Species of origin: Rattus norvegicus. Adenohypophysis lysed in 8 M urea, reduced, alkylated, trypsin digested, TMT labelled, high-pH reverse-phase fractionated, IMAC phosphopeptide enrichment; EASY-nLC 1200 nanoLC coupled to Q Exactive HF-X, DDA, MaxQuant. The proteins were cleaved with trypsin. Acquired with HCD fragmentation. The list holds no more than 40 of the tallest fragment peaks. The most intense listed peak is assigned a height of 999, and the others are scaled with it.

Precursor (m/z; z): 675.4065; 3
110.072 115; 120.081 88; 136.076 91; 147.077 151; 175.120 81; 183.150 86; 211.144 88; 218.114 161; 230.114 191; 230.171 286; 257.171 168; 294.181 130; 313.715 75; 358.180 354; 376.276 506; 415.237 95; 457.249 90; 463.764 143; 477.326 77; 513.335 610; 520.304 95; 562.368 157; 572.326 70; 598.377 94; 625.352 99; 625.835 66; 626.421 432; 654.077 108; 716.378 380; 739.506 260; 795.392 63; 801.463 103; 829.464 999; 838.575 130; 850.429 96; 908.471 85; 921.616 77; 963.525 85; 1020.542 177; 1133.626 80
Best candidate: (tmt)-EAAASGLPLM(ox)VIIHK(tmt)
Confidence: near certain, 99%
Next best: n/a
Modified residues: a TMT 6/10/11-plex tag on the N-terminus, oxidation on M10 and a TMT 6/10/11-plex tag on K15 | Error: +3.5 ppm | Matched intensity: 71% | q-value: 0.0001 | Protein: Thioredoxin domain-containing protein 12 (Txndc12, Q498E0) | Protein positions: 47-61 | Organism: Rattus norvegicus
Peak annotations: 376.28 y1; 513.34 y2; 257.17 y2^2; 626.42 y3; 313.72 y3^2; 739.51 y4; 838.58 y5; 598.38 y8^2; 572.33 b4; 716.38 b6; 829.46 b7; 921.62 y6-64; 654.08 p-64^3; 183.15 internal-LP-28; 211.14 internal-LP; 230.11 internal-AAS; 358.18 internal-PLM(ox); 457.25 internal-PLM(ox)V; 110.07 immonium H; 230.17 intact tag